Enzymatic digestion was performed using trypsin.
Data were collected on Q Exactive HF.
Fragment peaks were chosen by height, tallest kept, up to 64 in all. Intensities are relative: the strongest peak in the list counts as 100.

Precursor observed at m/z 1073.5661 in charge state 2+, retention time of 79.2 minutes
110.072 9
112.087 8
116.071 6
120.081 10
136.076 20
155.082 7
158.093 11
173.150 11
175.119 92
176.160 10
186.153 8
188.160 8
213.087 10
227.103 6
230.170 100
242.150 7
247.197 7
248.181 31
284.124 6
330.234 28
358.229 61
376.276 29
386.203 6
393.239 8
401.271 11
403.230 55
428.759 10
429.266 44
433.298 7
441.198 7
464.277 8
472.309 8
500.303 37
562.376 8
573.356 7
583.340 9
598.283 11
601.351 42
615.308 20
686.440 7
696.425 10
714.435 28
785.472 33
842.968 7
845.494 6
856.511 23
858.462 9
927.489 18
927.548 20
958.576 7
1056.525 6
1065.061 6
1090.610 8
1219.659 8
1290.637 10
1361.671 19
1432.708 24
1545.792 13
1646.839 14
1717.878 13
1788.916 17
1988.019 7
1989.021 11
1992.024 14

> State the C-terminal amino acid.
R (arginine).

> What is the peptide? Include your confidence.
(tmt)-QAATLAAAYEALQPDLDR [99%]

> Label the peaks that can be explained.
112.09: imm R-NH3
136.08: imm Y
158.09: y1-NH3
175.12: y1
213.09: PD internal
230.17: intact tag
242.15: LQ internal
330.23: a1
358.23: b1
386.20: y3-NH3
401.27: a2
403.23: y3
429.27: b2
441.20: PDLD internal
472.31: a3
500.30: b3
573.36: a4
583.34: b4-H2O
598.28: y5-NH3
601.35: b4
615.31: y5
686.44: a5
696.43: b5-H2O
714.44: b5
785.47: b6
856.51: b7
927.49: y8
927.55: b8
1056.53: y9
1065.06: parent-NH3++
1090.61: b9
1219.66: b10
1290.64: y11
1361.67: y12
1432.71: y13
1545.79: y14
1646.84: y15
1717.88: y16
1788.92: y17